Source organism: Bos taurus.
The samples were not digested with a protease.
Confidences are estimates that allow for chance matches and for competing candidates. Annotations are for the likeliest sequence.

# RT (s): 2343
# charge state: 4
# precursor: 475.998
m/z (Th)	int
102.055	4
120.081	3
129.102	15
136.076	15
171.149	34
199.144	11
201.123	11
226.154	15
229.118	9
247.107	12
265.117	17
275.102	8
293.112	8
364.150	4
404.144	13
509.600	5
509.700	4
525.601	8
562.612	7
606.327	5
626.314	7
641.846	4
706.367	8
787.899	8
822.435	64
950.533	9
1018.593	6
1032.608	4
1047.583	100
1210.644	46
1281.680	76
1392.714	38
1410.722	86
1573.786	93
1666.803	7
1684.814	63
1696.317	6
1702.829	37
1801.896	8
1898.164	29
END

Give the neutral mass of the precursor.
The value is 1899.963 Da, the product of (m/z − 1.00728) and 4.

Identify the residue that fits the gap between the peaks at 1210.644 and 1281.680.
Gap: 71.036 | Match: alanine (A) | Residue mass: 71.037

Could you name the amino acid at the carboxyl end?
That is tryptophan (W).

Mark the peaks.
* 626.31 = y4
* 822.44 = y6 +PV
* 950.53 = y7 +K
* 1047.58 = y8 +P
* 1210.64 = y9 +Y
* 1281.68 = y10 +A
* 1410.72 = y11 +E
* 1573.79 = y12 +Y
* 1702.83 = y13 +E
* 1801.90 = y14 +V
* 199.14 = b2 +VV
* 1392.71 = y11-H2O
* 1684.81 = y13-H2O
* 171.15 = a2
* 201.12 = VE-CO internal
* 226.15 = PK internal
* 229.12 = VE internal
* 265.12 = EY-CO internal
* 275.10 = EY-H2O internal
* 293.11 = EY internal
* 364.15 = YEA internal
* 102.06 = imm. E
* 136.08 = imm. Y

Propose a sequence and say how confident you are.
{"VVEYEAYPKPVHRQW": 0.99}